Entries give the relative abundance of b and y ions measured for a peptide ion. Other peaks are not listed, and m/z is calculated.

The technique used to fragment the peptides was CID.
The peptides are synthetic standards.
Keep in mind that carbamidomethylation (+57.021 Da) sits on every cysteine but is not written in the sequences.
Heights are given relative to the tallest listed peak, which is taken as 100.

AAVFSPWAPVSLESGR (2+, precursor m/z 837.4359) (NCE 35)
<peaks>
1. 242.1499 0.7 = b3
2. 319.1725 2.6 = y3
3. 389.2183 3.4 = b4
4. 422.7298 0.2 = y8^2
5. 448.2150 8.6 = y4
6. 458.2484 9.2 = y9^2
7. 476.2504 16.0 = b5
8. 551.2880 0.5 = y10^2
9. 561.2991 2.6 = y5
10. 573.3031 2.0 = b6
11. 599.8144 23.2 = y11^2
12. 643.3304 16.2 = y12^2
13. 648.3311 8.6 = y6
14. 716.8646 19.7 = y13^2
15. 747.3995 1.1 = y7
16. 759.3824 8.4 = b7
17. 766.3988 7.4 = y14^2
18. 830.4196 4.0 = b8
19. 844.4523 50.4 = y8
20. 915.4894 18.2 = y9
21. 927.4723 0.5 = b9
22. 1026.5408 4.6 = b10
23. 1101.5687 6.3 = y10
24. 1113.5728 1.7 = b11
25. 1198.6215 100.0 = y11
26. 1226.6569 2.3 = b12
27. 1285.6536 22.7 = y12
28. 1355.6995 2.4 = b13
29. 1432.7219 4.2 = y13
30. 1442.7314 0.8 = b14
31. 1499.7529 0.3 = b15
</peaks>

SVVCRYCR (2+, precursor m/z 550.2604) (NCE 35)
<peaks>
1. 175.1190 35.5 = y1
2. 187.1077 55.7 = b2
3. 286.1761 13.6 = b3
4. 327.6606 9.0 = y4^2
5. 335.1496 25.8 = y2
6. 383.1892 1.0 = b6^2
7. 407.6760 32.6 = y5^2
8. 446.2068 6.2 = b4
9. 457.2102 60.7 = y6^2
10. 463.2046 6.0 = b7^2
11. 498.2129 98.6 = y3
12. 506.7444 17.2 = y7^2
13. 602.3079 41.0 = b5
14. 654.3140 9.5 = y4
15. 765.3712 31.9 = b6
16. 814.3447 13.5 = y5
17. 913.4131 13.4 = y6
18. 925.4019 100.0 = b7
</peaks>

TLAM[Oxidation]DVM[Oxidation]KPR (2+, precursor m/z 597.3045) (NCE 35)
<peaks>
1. 175.1190 1.5 = y1
2. 215.1390 10.1 = b2
3. 272.1717 21.5 = y2
4. 286.1761 5.5 = b3
5. 323.6889 1.6 = y5^2
6. 381.2024 1.5 = y6^2
7. 400.2667 11.0 = y3
8. 433.2115 5.1 = b4
9. 454.7201 18.2 = y7^2
10. 490.2386 100.0 = y8^2
11. 510.2487 1.0 = b9^2
12. 547.3021 23.5 = y4
13. 548.2385 14.4 = b5
14. 646.3705 23.5 = y5
15. 647.3069 12.3 = b6
16. 761.3975 24.0 = y6
17. 794.3423 3.0 = b7
18. 908.4329 14.0 = y7
19. 922.4373 7.6 = b8
20. 979.4700 20.3 = y8
21. 1019.4900 1.1 = b9
22. 1092.5540 0.1 = y9
</peaks>

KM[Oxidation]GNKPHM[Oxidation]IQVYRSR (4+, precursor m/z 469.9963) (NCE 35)
<peaks>
1. 167.0832 2.6 = b3^2
2. 175.1190 2.6 = y1
3. 194.4433 0.7 = y4^3
4. 224.1047 0.2 = b4^2
5. 262.1510 2.5 = y2
6. 270.1523 1.1 = y6^3
7. 270.4744 1.1 = b7^3
8. 276.1376 2.5 = b2
9. 288.1521 1.2 = b5^2
10. 291.1613 1.1 = y4^2
11. 307.8470 0.1 = y7^3
12. 333.1591 0.8 = b3
13. 336.6785 2.7 = b6^2
14. 340.6956 2.1 = y5^2
15. 356.8588 1.8 = y8^3
16. 357.1809 1.8 = b9^3
17. 399.8671 1.5 = b10^3
18. 402.5451 6.1 = y9^3
19. 404.7249 3.2 = y6^2
20. 405.2080 10.3 = b7^2
21. 418.2521 5.2 = y3
22. 432.8899 8.2 = b11^3
23. 434.8960 48.0 = y10^3
24. 447.2020 9.0 = b4
25. 461.2669 88.4 = y7^2
26. 477.5944 8.1 = y11^3
27. 478.7257 1.6 = b8^2
28. 487.2443 0.6 = b12^3
29. 515.6086 3.8 = y12^3
30. 534.6158 100.0 = y13^3
31. 534.7845 100.0 = y8^2
32. 535.2677 71.2 = b9^2
33. 539.2780 3.7 = b13^3
34. 575.2970 13.6 = b5
35. 581.3154 2.9 = y4
36. 599.2970 7.4 = b10^2
37. 603.3140 19.4 = y9^2
38. 648.8312 3.3 = b11^2
39. 651.8404 63.9 = y10^2
40. 672.3497 0.6 = b6
41. 680.3839 1.4 = y5
42. 715.8879 4.7 = y11^2
43. 730.3629 0.3 = b12^2
44. 772.9094 2.3 = y12^2
45. 801.4201 1.0 = y13^2
46. 808.4134 0.5 = b13^2
47. 808.4424 0.5 = y6
48. 809.4087 0.4 = b7
49. 921.5265 0.4 = y7
</peaks>

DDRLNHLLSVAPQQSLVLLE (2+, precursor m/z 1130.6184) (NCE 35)
<peaks>
1. 374.2286 0.4 = y3
2. 387.1623 0.8 = b3
3. 473.2970 0.6 = y4
4. 500.2463 1.2 = b4
5. 582.3120 0.2 = b10^2
6. 586.3810 0.7 = y5
7. 614.2892 4.0 = b5
8. 617.8306 0.4 = b11^2
9. 666.3569 0.2 = b12^2
10. 673.4131 0.6 = y6
11. 730.3862 1.0 = b13^2
12. 751.3482 7.6 = b6
13. 794.4155 3.7 = b14^2
14. 801.4716 1.7 = y7
15. 823.9774 2.0 = y15^2
16. 837.9315 15.7 = b15^2
17. 864.4323 17.3 = b7
18. 880.9989 13.9 = y16^2
19. 894.4736 15.8 = b16^2
20. 937.5410 1.0 = y17^2
21. 944.0078 61.6 = b17^2
22. 977.5163 45.6 = b8
23. 1015.5915 3.5 = y18^2
24. 1026.5830 40.0 = y9
25. 1064.5483 8.2 = b9
26. 1073.1050 14.9 = y19^2
27. 1097.6201 30.2 = y10
28. 1163.6167 72.8 = b10
29. 1196.6885 1.1 = y11
30. 1234.6538 100.0 = b11
31. 1283.7206 6.8 = y12
32. 1331.7067 2.3 = b12
33. 1396.8046 3.7 = y13
34. 1459.7653 4.3 = b13
35. 1509.8887 1.6 = y14
36. 1587.8237 4.5 = b14
37. 1646.9476 2.5 = y15
38. 1674.8558 1.1 = b15
39. 1760.9905 1.0 = y16
40. 1787.9398 2.1 = b16
41. 1874.0746 0.3 = y17
42. 1887.0083 1.1 = b17
43. 2000.0924 0.1 = b18
</peaks>

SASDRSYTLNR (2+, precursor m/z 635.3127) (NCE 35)
<peaks>
1. 246.1084 0.6 = b3
2. 259.1219 0.1 = b5^2
3. 289.1619 2.5 = y2
4. 302.6379 0.1 = b6^2
5. 361.1354 1.0 = b4
6. 377.1981 0.1 = y6^2
7. 384.1696 0.3 = b7^2
8. 402.2459 4.0 = y3
9. 434.6934 0.5 = b8^2
10. 455.2487 100.0 = y7^2
11. 491.2354 0.4 = b9^2
12. 503.2936 9.3 = y4
13. 512.7621 3.5 = y8^2
14. 517.2365 7.4 = b5
15. 556.2782 3.0 = y9^2
16. 591.7968 3.2 = y10^2
17. 604.2686 10.2 = b6
18. 666.3569 9.8 = y5
19. 753.3890 27.9 = y6
20. 767.3318 6.5 = b7
21. 868.3795 8.0 = b8
22. 909.4901 0.6 = y7
23. 981.4636 12.0 = b9
24. 1024.5171 0.2 = y8
25. 1095.5065 24.3 = b10
26. 1111.5491 0.1 = y9
27. 1182.5862 0.1 = y10
</peaks>